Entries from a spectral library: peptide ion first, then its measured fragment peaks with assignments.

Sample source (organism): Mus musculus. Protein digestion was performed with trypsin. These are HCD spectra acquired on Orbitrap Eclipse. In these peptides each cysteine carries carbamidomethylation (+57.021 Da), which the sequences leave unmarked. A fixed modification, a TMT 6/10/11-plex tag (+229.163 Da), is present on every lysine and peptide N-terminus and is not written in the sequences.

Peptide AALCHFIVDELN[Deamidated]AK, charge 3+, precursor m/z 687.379
BEGIN PEAKS
110.0712  77 imm. H
120.0806  19 imm. F
133.0429  8 imm. C(cam)
181.5709  3
181.5778  2
188.1593  2
230.1699  33 intact tag
233.1645  5 int FI-CO
245.0764  3 int DE
246.1648  2
248.1805  2
251.6808  2
257.1129  3
257.1393  3 int HF-CO
261.1596  2 int FI
270.1015  2
273.2122  3 a1+
285.1343  3 int HF
301.2070  8 b1+
323.1828  2
328.1501  2
344.1845  9
344.2492  3 a2+
346.2078  11
372.2441  22 b2+
376.2754  20 y1+
377.7148  33
391.7123  55 b5++
392.2704  3
424.2504  2
447.3124  46 y2+
451.2490  18 y6-H2O++
457.3333  5 a3+
463.3074  4
465.2465  20 b6++
485.3280  39 b3+
502.3545  6
507.7916  3
521.7885  4 b7++
522.2900  4 b7++ isotope
554.3494  17
562.3393  20 y3+
565.3057  18
592.3499  2
617.3638  20 a4+
621.8481  2
628.8360  2 b9++
629.3379  3 b9++ isotope
642.4019  4
645.3585  100 b4+
675.4233  10 y4+
706.3928  4
713.4387  5
754.4220  6 a5+
782.4171  15 b5+
786.4543  3 y5-H2O+
804.4656  10 y5+
901.4863  2 y6-H2O+
919.4920  14 y6+
929.4835  2 b6+
1018.5602  12 y7+
1129.6030  6
1131.6422  5 y8+
1279.7153  2
END PEAKS
Estimated confidence: near certain